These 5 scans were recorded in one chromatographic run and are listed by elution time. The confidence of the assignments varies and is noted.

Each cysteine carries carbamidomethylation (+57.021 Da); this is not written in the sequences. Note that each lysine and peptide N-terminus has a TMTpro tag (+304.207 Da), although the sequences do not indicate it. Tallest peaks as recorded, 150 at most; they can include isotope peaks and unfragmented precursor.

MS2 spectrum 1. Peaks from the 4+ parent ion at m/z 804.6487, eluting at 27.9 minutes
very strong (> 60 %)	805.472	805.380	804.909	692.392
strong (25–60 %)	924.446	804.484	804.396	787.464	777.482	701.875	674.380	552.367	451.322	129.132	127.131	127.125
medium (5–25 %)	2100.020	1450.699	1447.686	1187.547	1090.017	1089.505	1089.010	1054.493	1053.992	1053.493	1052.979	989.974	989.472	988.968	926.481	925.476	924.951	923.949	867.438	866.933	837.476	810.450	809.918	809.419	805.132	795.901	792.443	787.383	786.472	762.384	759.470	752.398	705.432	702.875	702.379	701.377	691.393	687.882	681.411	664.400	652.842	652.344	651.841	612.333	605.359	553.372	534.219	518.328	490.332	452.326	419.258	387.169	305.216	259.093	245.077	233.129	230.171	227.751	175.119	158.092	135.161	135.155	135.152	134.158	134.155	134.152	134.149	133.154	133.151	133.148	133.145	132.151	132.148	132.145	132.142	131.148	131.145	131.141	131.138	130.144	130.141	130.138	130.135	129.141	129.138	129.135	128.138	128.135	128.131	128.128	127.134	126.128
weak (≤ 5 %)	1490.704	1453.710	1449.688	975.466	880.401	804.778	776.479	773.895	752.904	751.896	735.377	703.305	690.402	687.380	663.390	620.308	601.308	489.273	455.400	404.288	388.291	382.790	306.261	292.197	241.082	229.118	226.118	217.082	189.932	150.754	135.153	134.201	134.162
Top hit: ASNGNARPETVTN[Deamidated]DDEEALDEETK selected as M+1, probability 0.80
Fragment matches: 451.322 is y1; 552.367 is y2; 681.411 is y3; 810.450 is y4; 925.476 is y5; 601.308 is b9++; 651.841 is b10++; 701.377 is b11++; 751.896 is b12++; 809.419 is b13++; 866.933 is b14++; 924.446 is b15++; 988.968 is b16++; 1053.493 is b17++; 1089.010 is b18++; 663.390 is y3-H2O; 792.443 is y4-H2O; 804.396 is precursor++++; 305.216 is cleaved tag; 126.128 is reporter; 127.125 is reporter; 127.131 is reporter; 127.134 is reporter; 128.128 is reporter; 128.131 is reporter; 128.135 is reporter; 128.138 is reporter; 129.132 is reporter; 129.135 is reporter; 129.138 is reporter; 129.141 is reporter; 130.135 is reporter; 130.138 is reporter; 130.141 is reporter; 130.144 is reporter; 131.138 is reporter; 131.141 is reporter; 131.145 is reporter; 131.148 is reporter; 132.142 is reporter; 132.145 is reporter; 132.148 is reporter; 132.151 is reporter; 133.145 is reporter; 133.148 is reporter; 133.151 is reporter; 133.154 is reporter; 134.149 is reporter; 134.152 is reporter; 134.155 is reporter; 134.158 is reporter; 135.152 is reporter; 135.153 is reporter; 135.155 is reporter; 135.161 is reporter; 452.326 is y1 13C; 553.372 is y2 13C; 652.344 is b10++ 13C; 652.842 is b10++ 13C2; 664.400 is y3-H2O 13C; 701.875 is b11++ 13C; 702.379 is b11++ 13C2; 702.875 is b11++ 13C3; 752.398 is b12++ 13C; 752.904 is b12++ 13C2; 809.918 is b13++ 13C; 867.438 is b14++ 13C; 924.951 is b15++ 13C; 926.481 is y5 13C; 989.472 is b16++ 13C; 989.974 is b16++ 13C2; 1053.992 is b17++ 13C; 1054.493 is b17++ 13C2; 1089.505 is b18++ 13C

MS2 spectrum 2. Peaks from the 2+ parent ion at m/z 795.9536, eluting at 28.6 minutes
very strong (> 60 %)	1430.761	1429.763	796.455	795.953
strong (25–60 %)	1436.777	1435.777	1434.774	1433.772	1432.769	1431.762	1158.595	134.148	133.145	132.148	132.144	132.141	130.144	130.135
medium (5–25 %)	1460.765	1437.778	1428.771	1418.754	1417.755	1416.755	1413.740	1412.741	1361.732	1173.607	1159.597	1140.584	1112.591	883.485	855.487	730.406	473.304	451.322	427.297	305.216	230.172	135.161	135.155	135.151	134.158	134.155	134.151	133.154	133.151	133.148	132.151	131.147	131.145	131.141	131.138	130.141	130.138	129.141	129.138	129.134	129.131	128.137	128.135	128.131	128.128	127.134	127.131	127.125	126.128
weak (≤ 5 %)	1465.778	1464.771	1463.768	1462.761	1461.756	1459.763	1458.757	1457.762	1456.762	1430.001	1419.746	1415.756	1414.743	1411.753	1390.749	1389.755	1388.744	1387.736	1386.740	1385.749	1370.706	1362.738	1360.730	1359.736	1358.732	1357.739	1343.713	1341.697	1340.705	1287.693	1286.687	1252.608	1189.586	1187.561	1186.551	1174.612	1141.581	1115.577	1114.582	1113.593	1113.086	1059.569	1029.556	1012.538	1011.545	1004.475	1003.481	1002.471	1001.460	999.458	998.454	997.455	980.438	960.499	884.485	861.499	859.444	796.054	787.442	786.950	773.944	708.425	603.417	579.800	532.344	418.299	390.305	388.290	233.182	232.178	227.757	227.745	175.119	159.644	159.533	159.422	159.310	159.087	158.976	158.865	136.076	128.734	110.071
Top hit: LNVTEQEK + a sodium ion in place of a proton (+21.982 Da) (site open), probability 0.40
Fragment matches: 451.322 is y1; 708.425 is y3; 859.444 is y4; 960.499 is y5; 1059.569 is y6; 1173.607 is y7; 418.299 is b1; 532.344 is b2; 883.485 is b5; 1011.545 is b6; 1140.584 is b7; 390.305 is a1; 603.417 is a3; 855.487 is a5; 1112.591 is a7; 786.950 is precursor-H2O++; 787.442 is precursor-NH3++; 795.953 is precursor++; 305.216 is cleaved tag; 126.128 is reporter; 127.125 is reporter; 127.131 is reporter; 127.134 is reporter; 128.128 is reporter; 128.131 is reporter; 128.135 is reporter; 128.137 is reporter; 129.131 is reporter; 129.134 is reporter; 129.138 is reporter; 129.141 is reporter; 130.135 is reporter; 130.138 is reporter; 130.141 is reporter; 130.144 is reporter; 131.138 is reporter; 131.141 is reporter; 131.145 is reporter; 131.147 is reporter; 132.141 is reporter; 132.144 is reporter; 132.148 is reporter; 132.151 is reporter; 133.145 is reporter; 133.148 is reporter; 133.151 is reporter; 133.154 is reporter; 134.148 is reporter; 134.151 is reporter; 134.155 is reporter; 134.158 is reporter; 135.151 is reporter; 135.155 is reporter; 135.161 is reporter; 796.455 is precursor++ 13C; 884.485 is b5 13C; 1113.593 is a7 13C; 1141.581 is b7 13C; 1174.612 is y7 13C

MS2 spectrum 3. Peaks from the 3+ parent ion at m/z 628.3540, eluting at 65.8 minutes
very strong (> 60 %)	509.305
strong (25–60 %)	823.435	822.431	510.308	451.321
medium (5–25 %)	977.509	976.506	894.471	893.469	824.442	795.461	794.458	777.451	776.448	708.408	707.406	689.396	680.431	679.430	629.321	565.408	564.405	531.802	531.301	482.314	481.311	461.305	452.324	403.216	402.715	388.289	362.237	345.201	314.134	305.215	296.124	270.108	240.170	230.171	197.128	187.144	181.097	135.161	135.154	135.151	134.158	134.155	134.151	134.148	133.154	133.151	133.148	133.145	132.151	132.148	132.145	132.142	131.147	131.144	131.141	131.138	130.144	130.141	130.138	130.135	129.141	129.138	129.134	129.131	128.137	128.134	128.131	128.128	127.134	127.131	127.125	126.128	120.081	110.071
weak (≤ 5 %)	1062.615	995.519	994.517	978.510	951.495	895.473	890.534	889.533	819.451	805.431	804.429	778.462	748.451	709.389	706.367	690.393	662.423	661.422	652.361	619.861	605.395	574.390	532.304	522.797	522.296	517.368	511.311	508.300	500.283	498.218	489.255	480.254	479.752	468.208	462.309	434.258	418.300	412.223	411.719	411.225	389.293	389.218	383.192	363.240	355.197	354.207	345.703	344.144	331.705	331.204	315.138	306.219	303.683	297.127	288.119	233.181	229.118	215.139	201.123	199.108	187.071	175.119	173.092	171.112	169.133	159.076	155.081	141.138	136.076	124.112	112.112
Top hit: GFPTDATLD[Dehydrated]DIK, probability 0.65 / GFPTDATLDD[Dehydrated]IK, probability 0.20
Too few site-determining ions to place the modification firmly.
Fragment matches for the first candidate: 451.321 is y1; 564.405 is y2; 679.430 is y3; 776.448 is y4; 889.533 is y5; 362.237 is b1; 509.305 is b2; 707.406 is b4; 822.431 is b5; 893.469 is b6; 994.517 is b7; 661.422 is y3-H2O; 522.797 is y7-NH3++; 689.396 is b4-H2O; 804.429 is b5-H2O; 976.506 is b7-H2O; 481.311 is a2; 155.081 is int AT-H2O; 159.076 is int DA-CO; 171.112 is int PT-CO; 173.092 is int AT; 181.097 is int PT-H2O; 187.071 is int DA; 187.144 is int TL-CO; 197.128 is int TL-H2O; 199.108 is int PT; 201.123 is int DI-CO; 215.139 is int TL; 229.118 is int DI; 270.108 is int TDA-H2O; 288.119 is int TDA; 296.124 is int PTD-H2O; 314.134 is int PTD; 383.192 is int ATLD[Dehydrated]; 120.081 is F immonium; 305.215 is cleaved tag; 126.128 is reporter; 127.125 is reporter; 127.131 is reporter; 127.134 is reporter; 128.128 is reporter; 128.131 is reporter; 128.134 is reporter; 128.137 is reporter; 129.131 is reporter; 129.134 is reporter; 129.138 is reporter; 129.141 is reporter; 130.135 is reporter; 130.138 is reporter; 130.141 is reporter; 130.144 is reporter; 131.138 is reporter; 131.141 is reporter; 131.144 is reporter; 131.147 is reporter; 132.142 is reporter; 132.145 is reporter; 132.148 is reporter; 132.151 is reporter; 133.145 is reporter; 133.148 is reporter; 133.151 is reporter; 133.154 is reporter; 134.148 is reporter; 134.151 is reporter; 134.155 is reporter; 134.158 is reporter; 135.151 is reporter; 135.154 is reporter; 135.161 is reporter; 297.127 is int PTD-H2O 13C; 306.219 is cleaved tag 13C; 315.138 is int PTD 13C; 363.240 is b1 13C; 452.324 is y1 13C; 482.314 is a2 13C; 510.308 is b2 13C; 511.311 is b2 13C2; 565.408 is y2 13C; 662.423 is y3-H2O 13C; 680.431 is y3 13C; 690.393 is b4-H2O 13C; 708.408 is b4 13C; 777.451 is y4 13C; 823.435 is b5 13C; 824.442 is b5 13C2; 890.534 is y5 13C; 894.471 is b6 13C; 895.473 is b6 13C2; 977.509 is b7-H2O 13C; 978.510 is b7-H2O 13C2; 995.519 is b7 13C

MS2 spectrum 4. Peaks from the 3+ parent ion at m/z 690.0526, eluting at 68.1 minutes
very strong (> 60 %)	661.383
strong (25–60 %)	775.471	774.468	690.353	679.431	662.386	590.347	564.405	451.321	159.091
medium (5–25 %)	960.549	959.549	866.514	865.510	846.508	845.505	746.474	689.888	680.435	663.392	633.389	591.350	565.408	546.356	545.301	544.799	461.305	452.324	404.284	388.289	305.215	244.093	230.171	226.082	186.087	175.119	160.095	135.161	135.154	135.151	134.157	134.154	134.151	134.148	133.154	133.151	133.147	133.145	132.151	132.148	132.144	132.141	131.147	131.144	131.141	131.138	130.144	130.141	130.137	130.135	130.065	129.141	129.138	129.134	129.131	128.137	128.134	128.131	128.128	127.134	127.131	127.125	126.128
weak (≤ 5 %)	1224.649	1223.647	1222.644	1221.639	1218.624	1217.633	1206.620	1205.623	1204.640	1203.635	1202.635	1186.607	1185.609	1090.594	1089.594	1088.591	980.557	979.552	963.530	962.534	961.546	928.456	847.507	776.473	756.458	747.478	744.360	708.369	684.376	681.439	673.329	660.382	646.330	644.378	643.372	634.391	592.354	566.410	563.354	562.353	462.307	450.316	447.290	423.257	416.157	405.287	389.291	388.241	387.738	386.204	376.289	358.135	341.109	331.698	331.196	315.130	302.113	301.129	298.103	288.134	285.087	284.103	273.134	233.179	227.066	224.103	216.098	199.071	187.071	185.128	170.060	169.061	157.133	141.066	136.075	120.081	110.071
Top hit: VGEAIANENWDLK selected as M+1, probability 0.99
Chemical formula: C80[13C]14H149N19[15N]4O28
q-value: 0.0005
Fragment matches: 451.321 is y1; 564.405 is y2; 679.431 is y3; 865.510 is y4; 979.552 is y5; 1222.644 is y7; 404.284 is b1; 461.305 is b2; 590.347 is b3; 661.383 is b4; 774.468 is b5; 845.505 is b6; 959.549 is b7; 1088.591 is b8; 1202.635 is b9; 962.534 is y5-NH3; 1205.623 is y7-NH3; 643.372 is b4-H2O; 756.458 is b5-H2O; 1185.609 is b9-NH3; 376.289 is a1; 562.353 is a3; 633.389 is a4; 746.474 is a5; 157.133 is int AI-CO; 169.061 is int GE-H2O; 185.128 is int AI; 186.087 is int AN; 187.071 is int GE; 216.098 is int NE-CO; 226.082 is int NE-H2O; 244.093 is int NE; 273.134 is int NW-CO; 301.129 is int NW; 302.113 is int WD; 315.130 is int ANE; 358.135 is int NEN; 416.157 is int NWD; 159.091 is W immonium; 305.215 is cleaved tag; 126.128 is reporter; 127.125 is reporter; 127.131 is reporter; 127.134 is reporter; 128.128 is reporter; 128.131 is reporter; 128.134 is reporter; 128.137 is reporter; 129.131 is reporter; 129.134 is reporter; 129.138 is reporter; 129.141 is reporter; 130.135 is reporter; 130.137 is reporter; 130.141 is reporter; 130.144 is reporter; 131.138 is reporter; 131.141 is reporter; 131.144 is reporter; 131.147 is reporter; 132.141 is reporter; 132.144 is reporter; 132.148 is reporter; 132.151 is reporter; 133.145 is reporter; 133.147 is reporter; 133.151 is reporter; 133.154 is reporter; 134.148 is reporter; 134.151 is reporter; 134.154 is reporter; 134.157 is reporter; 135.151 is reporter; 135.154 is reporter; 135.161 is reporter; 160.095 is W immonium 13C; 405.287 is b1 13C; 452.324 is y1 13C; 462.307 is b2 13C; 563.354 is a3 13C; 565.408 is y2 13C; 566.410 is y2 13C2; 591.350 is b3 13C; 592.354 is b3 13C2; 634.391 is a4 13C; 644.378 is b4-H2O 13C; 662.386 is b4 13C; 663.392 is b4 13C2; 680.435 is y3 13C; 681.439 is y3 13C2; 747.478 is a5 13C; 775.471 is b5 13C; 776.473 is b5 13C2; 846.508 is b6 13C; 847.507 is b6 13C2; 866.514 is y4 13C; 960.549 is b7 13C; 961.546 is b7 13C2; 963.530 is y5-NH3 13C; 980.557 is y5 13C; 1089.594 is b8 13C; 1090.594 is b8 13C2; 1186.607 is b9-NH3 13C; 1203.635 is b9 13C; 1204.640 is b9 13C2; 1206.620 is y7-NH3 13C; 1223.647 is y7 13C; 1224.649 is y7 13C2

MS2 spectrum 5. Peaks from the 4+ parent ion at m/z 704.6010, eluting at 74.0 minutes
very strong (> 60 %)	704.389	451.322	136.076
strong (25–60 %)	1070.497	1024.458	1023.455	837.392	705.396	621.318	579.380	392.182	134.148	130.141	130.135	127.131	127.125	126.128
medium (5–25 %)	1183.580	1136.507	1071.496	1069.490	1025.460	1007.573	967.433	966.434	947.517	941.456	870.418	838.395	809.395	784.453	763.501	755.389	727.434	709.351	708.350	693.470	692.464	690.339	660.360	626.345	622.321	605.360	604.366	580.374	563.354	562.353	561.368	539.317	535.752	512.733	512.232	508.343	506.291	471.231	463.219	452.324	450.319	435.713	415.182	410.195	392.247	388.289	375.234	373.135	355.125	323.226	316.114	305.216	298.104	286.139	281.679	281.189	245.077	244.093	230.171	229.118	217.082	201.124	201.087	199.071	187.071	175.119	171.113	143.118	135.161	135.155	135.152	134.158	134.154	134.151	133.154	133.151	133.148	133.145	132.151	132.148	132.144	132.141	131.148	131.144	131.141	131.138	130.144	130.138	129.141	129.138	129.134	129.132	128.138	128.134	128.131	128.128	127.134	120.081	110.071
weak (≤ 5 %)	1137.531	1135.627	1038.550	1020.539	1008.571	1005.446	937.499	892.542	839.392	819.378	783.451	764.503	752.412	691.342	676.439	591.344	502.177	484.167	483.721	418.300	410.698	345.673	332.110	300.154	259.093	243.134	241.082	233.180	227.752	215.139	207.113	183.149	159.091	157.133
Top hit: SNDSEEGLEDAVEGADEALQK selected as M+1, probability 0.99
Chemical formula: C104[13C]14H190N26[15N]4O48
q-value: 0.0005
Fragment matches: 451.322 is y1; 579.380 is y2; 692.464 is y3; 763.501 is y4; 892.542 is y5; 1007.573 is y6; 1135.627 is y8; 392.247 is b1; 506.291 is b2; 621.318 is b3; 708.350 is b4; 837.392 is b5; 966.434 is b6; 1023.455 is b7; 561.368 is y2-H2O; 562.353 is y2-NH3; 281.679 is y2-NH3++; 690.339 is b4-H2O; 819.378 is b5-H2O; 1005.446 is b7-H2O; 809.395 is a5; 244.093 is int GAD; 286.139 is int DAV; 298.104 is int EEG-H2O; 300.154 is int EGL; 316.114 is int EEG; 332.110 is int DSE; 373.135 is int EGAD; 415.182 is int GLED; 305.216 is cleaved tag; 126.128 is reporter; 127.125 is reporter; 127.131 is reporter; 127.134 is reporter; 128.128 is reporter; 128.131 is reporter; 128.134 is reporter; 128.138 is reporter; 129.132 is reporter; 129.134 is reporter; 129.138 is reporter; 129.141 is reporter; 130.135 is reporter; 130.138 is reporter; 130.141 is reporter; 130.144 is reporter; 131.138 is reporter; 131.141 is reporter; 131.144 is reporter; 131.148 is reporter; 132.141 is reporter; 132.144 is reporter; 132.148 is reporter; 132.151 is reporter; 133.145 is reporter; 133.148 is reporter; 133.151 is reporter; 133.154 is reporter; 134.148 is reporter; 134.151 is reporter; 134.154 is reporter; 134.158 is reporter; 135.152 is reporter; 135.155 is reporter; 135.161 is reporter; 452.324 is y1 13C; 563.354 is y2-NH3 13C; 622.321 is b3 13C; 691.342 is b4-H2O 13C; 693.470 is y3 13C; 709.351 is b4 13C; 764.503 is y4 13C; 838.395 is b5 13C; 839.392 is b5 13C2; 967.433 is b6 13C; 1008.571 is y6 13C; 1024.458 is b7 13C; 1025.460 is b7 13C2

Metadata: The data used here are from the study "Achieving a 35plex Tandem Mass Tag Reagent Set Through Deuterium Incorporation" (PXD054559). Taxonomy: Homo sapiens. The study extends TMTpro isobaric tagging to a 35-plex set by adding deuterium-containing reporter variants, normalising non-deuterated and deuterated channels as separate sub-plexes joined by a bridge channel. The approach was applied to compare protein expression between human cell lines and to a cysteine chemoproteomics experiment for compounds binding Pin1 cysteine-113. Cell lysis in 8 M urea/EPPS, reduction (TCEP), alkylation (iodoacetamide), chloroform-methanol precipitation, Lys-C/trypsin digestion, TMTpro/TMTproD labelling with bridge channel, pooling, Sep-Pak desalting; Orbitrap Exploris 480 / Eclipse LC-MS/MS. Sample details: material: cells. Cleaved with trypsin. The method of fragmentation was HCD.